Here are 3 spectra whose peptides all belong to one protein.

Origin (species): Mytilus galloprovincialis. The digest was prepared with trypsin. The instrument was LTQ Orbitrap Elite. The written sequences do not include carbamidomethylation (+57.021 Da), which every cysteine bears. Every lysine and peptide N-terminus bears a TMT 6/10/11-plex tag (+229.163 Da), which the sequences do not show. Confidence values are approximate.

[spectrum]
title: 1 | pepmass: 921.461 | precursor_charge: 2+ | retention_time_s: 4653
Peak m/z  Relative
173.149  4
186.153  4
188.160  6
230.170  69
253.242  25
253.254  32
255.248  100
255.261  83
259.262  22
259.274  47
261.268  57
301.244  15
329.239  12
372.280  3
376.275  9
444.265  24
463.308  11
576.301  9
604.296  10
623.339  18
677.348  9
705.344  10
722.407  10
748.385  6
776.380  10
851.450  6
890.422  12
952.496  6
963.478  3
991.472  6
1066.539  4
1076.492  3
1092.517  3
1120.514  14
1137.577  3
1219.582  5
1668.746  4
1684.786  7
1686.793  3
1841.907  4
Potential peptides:
1) VDCTANTEVCSK (0.99)
Annotation:
y1: 376.275
y2: 463.308
y3: 623.339
y4: 722.407
y5: 851.450
y6: 952.496
y7: 1066.539
y8: 1137.577
b1: 329.239
b2: 444.265
b3: 604.296
b4: 705.344
b5: 776.380
b6: 890.422
b7: 991.472
b8: 1120.514
b9: 1219.582
a1: 301.244
a3: 576.301
a4: 677.348
a5: 748.385
a7: 963.478
a8: 1092.517
precursor: 1841.907
whole tag: 230.170

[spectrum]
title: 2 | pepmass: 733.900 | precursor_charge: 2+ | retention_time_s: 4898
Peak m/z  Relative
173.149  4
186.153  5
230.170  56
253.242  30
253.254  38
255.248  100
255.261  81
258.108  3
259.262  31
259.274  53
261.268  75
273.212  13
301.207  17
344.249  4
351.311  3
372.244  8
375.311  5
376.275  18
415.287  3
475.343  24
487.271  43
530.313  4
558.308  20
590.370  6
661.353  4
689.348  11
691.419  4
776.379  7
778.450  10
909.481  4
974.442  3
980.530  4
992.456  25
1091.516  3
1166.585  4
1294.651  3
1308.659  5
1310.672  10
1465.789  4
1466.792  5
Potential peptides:
1) AADAMSTDVK (0.99)
Annotation:
y1: 376.275
y2: 475.343
y3: 590.370
y4: 691.419
y5: 778.450
y7: 980.530
y9: 1166.585
b1: 301.207
b2: 372.244
b3: 487.271
b4: 558.308
b5: 689.348
b6: 776.379
b8: 992.456
b9: 1091.516
b8-H2O: 974.442
a1: 273.212
a2: 344.249
a4: 530.313
a5: 661.353
precursor: 1466.792
ADA internal: 258.108
whole tag: 230.170

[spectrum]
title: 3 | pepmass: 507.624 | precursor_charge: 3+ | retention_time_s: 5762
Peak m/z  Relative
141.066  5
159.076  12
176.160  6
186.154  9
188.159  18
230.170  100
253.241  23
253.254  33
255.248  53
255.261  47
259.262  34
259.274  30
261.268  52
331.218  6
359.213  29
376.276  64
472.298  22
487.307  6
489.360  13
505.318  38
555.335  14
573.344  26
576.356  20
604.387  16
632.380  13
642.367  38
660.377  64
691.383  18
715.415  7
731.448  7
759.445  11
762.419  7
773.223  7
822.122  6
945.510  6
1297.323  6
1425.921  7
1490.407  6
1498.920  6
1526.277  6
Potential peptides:
1) ELTSVADAEK (0.99)
Annotation:
y1: 376.276
y2: 505.318
y3: 576.356
y4: 691.383
y5: 762.419
b1: 359.213
b2: 472.298
b3: 573.344
b4: 660.377
b5: 759.445
b7: 945.510
y2-H2O: 487.307
b3-H2O: 555.335
b4-H2O: 642.367
a1: 331.218
a4: 632.380
a5: 731.448
whole tag: 230.170

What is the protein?
Protein disulfide-isomerase (MGAL_10B041861, A0A8B6G1S8).

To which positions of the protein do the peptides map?
VDCTANTEVCSK (75-86), ELTSVADAEK (130-139), AADAMSTDVK (166-175).

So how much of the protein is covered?
32 of 492 residues, which is 7%.